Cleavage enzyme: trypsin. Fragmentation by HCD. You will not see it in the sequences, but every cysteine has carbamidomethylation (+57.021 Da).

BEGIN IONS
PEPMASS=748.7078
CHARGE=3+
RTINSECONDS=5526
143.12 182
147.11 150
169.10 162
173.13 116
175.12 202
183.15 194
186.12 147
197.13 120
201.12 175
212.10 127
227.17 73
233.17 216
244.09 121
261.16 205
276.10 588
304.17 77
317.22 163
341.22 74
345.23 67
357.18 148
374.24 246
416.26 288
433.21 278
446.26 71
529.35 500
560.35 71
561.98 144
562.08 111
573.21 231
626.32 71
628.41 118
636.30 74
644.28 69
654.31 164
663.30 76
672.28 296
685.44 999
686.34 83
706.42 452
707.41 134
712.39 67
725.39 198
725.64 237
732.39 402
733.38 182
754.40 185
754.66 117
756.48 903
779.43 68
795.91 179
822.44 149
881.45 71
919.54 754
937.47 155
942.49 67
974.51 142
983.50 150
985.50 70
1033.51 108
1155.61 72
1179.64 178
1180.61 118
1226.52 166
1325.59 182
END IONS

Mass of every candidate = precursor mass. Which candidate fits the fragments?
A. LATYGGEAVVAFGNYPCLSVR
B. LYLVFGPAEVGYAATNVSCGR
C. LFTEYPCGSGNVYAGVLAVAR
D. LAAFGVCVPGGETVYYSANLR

The answer is C.

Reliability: firm, 99%
Peak assignments:
ion	m/z
y1	175.12
a2	233.17
b2	261.16
int AGVL	341.22
y3	345.23
y4	416.26
y5	529.35
int PCGSGN	573.21
a5	626.32
y6	628.41
b5-H2O	636.30
b5	654.31
y7	685.44
y8	756.48
y16++	795.91
y9	919.54
b11	1226.52
b12	1325.59